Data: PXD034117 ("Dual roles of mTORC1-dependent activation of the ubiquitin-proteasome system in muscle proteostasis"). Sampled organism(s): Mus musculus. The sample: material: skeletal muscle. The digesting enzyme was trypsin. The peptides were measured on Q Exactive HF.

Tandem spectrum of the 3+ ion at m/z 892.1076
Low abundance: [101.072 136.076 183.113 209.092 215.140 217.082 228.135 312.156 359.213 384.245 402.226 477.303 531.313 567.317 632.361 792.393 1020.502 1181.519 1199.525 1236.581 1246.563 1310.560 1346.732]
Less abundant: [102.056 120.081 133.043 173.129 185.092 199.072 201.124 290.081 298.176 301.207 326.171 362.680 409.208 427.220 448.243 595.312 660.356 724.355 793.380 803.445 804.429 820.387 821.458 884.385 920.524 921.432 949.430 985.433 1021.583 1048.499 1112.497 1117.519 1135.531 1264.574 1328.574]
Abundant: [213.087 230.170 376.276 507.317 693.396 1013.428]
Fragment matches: 101.072 (immonium Q), 102.056 (immonium E), 120.081 (immonium F), 133.043 (immonium C(cam)), 173.129 (int(TV-CO)), 183.113 (int(TV-H2O)), 185.092 (int(PD-CO)), 199.072 (int(SE-H2O)), 201.124 (int(TV)), 213.087 (int(PD)), 215.140 (int(IT)), 217.082 (int(SE)), 228.135 (int(VQ)), 230.170 (cleaved tag), 290.081 (int(EC[Carbamidomethyl])), 301.207 (b1), 326.171 (int(PDI)), 376.276 (y1), 384.245 (b2-CH4SO), 427.220 (int(PDIT)), 448.243 (b2), 507.317 (y2), 531.313 (b3-CH4SO), 567.317 (a3), 595.312 (b3), 660.356 (b4-CH4SO), 693.396 (y3), 724.355 (b4), 803.445 (y4-H2O), 804.429 (y4-NH3), 820.387 (b5-CH4SO), 821.458 (y4), 884.385 (b5), 920.524 (y5), 949.430 (b6-CH4SO), 985.433 (a6), 1013.428 (b6), 1048.499 (b7-CH4SO), 1112.497 (b7), 1135.531 (b8-CH4SO), 1181.519 (b8-H2O), 1199.525 (b8), 1264.574 (b9-CH4SO), 1310.560 (b9-H2O), 1328.574 (b9), 1346.732 (y9)
Best candidate: [TMT6plex]-AM[Oxidation]FEC[Carbamidomethyl]EVSEPDITVQWMK[TMT6plex]
Estimated confidence: 99%
Intensity explained: 84%
Bond coverage: 14 of 17
Organism: Mus musculus
Precursor neutral mass: 2673.301 Da
Order taken from the database: P10-T13